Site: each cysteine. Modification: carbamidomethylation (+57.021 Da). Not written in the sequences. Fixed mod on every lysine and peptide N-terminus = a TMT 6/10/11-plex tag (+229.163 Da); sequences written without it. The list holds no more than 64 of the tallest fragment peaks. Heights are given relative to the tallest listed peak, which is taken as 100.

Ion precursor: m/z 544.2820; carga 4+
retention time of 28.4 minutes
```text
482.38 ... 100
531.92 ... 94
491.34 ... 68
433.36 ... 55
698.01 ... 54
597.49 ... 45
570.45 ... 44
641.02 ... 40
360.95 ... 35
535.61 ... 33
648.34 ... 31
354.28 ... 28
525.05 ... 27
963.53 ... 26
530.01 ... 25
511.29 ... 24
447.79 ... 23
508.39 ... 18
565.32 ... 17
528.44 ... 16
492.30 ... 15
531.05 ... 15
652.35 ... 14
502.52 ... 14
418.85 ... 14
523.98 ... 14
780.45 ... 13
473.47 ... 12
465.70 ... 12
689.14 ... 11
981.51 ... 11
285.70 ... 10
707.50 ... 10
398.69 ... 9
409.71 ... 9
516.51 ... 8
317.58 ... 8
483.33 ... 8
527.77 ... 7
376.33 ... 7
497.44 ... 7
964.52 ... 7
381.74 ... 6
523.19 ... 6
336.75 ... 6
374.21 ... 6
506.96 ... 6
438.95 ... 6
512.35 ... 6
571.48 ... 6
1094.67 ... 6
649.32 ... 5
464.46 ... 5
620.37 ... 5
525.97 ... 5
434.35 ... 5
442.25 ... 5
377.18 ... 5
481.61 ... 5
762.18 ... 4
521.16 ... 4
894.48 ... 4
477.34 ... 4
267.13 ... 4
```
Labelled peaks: 285.70 = y3^2+ | 354.28 = y4^2+ | 360.95 = y7^3+ | 376.33 = y1 | 398.69 = y8^3+ | 418.85 = y5^2+ | 433.36 = y2 | 434.35 = y2 iso1 | 447.79 = b6^2+ | 464.46 = b2 | 465.70 = y10^3+ | 482.38 = b7-H2O^2+ | 491.34 = b7^2+ | 508.39 = y11^3+ | 565.32 = b3 | 570.45 = y3 | 571.48 = y3 iso1 | 597.49 = y8^2+ | 641.02 = y9^2+ | 652.35 = b4 | 698.01 = y10^2+ | 707.50 = y4 | 762.18 = y11^2+ | 780.45 = b5 | 894.48 = b6 | 963.53 = b7-H2O | 964.52 = b7-H2O iso1 | 981.51 = b7 | 1094.67 = b8
Top hit: M[Oxidation]STSQNSIPFEHHGK
Confidence in the match: confident, 99%
Lower-ranked matches: none found
Formula: C88[13C]8H150N24[15N]2O29S | Calculated mass: 2173.0992 Da | Mass error: -0.1 ppm | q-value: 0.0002 | Source protein: Isoform 2 of Casein kinase I isoform delta (CSNK1D, P48730-2) | Order taken from the database: M1-S2, P9-F10

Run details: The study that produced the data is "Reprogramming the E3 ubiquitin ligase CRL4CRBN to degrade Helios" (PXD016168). organism=Homo sapiens. The sample: run type: fraction series; strain: Jurkat; material: cells; health: T-cell acute lymphoblastic leukemia cell line; time: 4 hours; tmt channels: vehicle (DMSO) x3, ALV1 1 µM, ALV2 1 µM; fraction: 15. Proteolysis: trypsin. Data were collected with CID fragmentation on Orbitrap Fusion Lumos. The fragment scans are low resolution (about ±0.5 m/z).